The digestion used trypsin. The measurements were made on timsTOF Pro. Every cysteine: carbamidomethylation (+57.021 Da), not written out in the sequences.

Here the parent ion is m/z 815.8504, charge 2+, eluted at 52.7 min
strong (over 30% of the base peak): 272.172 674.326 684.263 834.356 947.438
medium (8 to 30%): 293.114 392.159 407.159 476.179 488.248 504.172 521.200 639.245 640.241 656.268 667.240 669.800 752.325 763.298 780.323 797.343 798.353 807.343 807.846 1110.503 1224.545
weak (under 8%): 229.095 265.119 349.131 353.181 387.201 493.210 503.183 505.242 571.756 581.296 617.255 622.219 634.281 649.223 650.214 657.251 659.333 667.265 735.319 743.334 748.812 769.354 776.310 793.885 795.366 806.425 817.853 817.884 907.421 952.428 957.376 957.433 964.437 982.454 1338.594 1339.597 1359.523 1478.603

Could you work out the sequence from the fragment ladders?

In neutral form, the 2+ precursor at m/z 815.8504 has a mass of 1629.686 Da.

y series (read from the C-terminus; start 19.018, water plus a proton):
y2 272.172: +253.154 = perhaps P + R (order unknown)
y3 387.201: +115.029 = D
y4 488.248: +101.047 = T
y5 674.326: +186.078 = W
y6 834.356: +160.030 = C(+57.02)
y7 947.438: +113.082 = L/I
y8 1110.503: +163.065 = Y
y9 1224.545: +114.042 = N
y10 1338.594: +114.049 = N
Subtracting the last y ion from MH+: 292.10 = perhaps E + Y (order unknown)

Take a proton (1.007) as the start and read the b series from the N-terminus:
b2 293.114: +292.107 = perhaps E + Y (order unknown)
b3 407.159: +114.045 = N
b4 521.200: +114.041 = N
b5 684.263: +163.063 = Y
b6 797.343: +113.080 = L/I
b7 957.376: +160.033 = C(+57.02)
b 1359.523: +402.147 = a gap that this step does not resolve
Delta mass, final b ion to full peptide (MH+ minus water): 253.16 = perhaps P + R (order unknown)

These steps get as far as [gap 292.107]NNYLCWTD[gap 253.154], leaving the gaps open. Each L may be isoleucine.

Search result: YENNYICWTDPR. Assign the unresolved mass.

YE accounts for the 292.107 gap (calc. 292.106).
PR accounts for the 253.154 gap (calc. 253.154).
Peptide mass: 1629.688 Da (calculated).

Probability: 99%
Assigned peaks: internal NN at 229.095, a2 at 265.119, y2 at 272.172, b2 at 293.114, y3 at 387.201, internal NNY at 392.159, b3 at 407.159, y4 at 488.248, b4-H2O at 503.183, b4-NH3 at 504.172, internal NNYI at 505.242, b4 at 521.200, a5 at 656.268, b5-NH3 at 667.240, y10^2+ at 669.800, y5 at 674.326, b5 at 684.263, a6 at 769.354, b6-NH3 at 780.323, b6 at 797.343, precursor-NH3^2+ at 807.343, precursor-NH3^2+ isotope at 807.846, y6 at 834.356, y7 at 947.438, b7 at 957.376, y8 at 1110.503, y9 at 1224.545, y10 at 1338.594, y10 isotope at 1339.597, b10 at 1359.523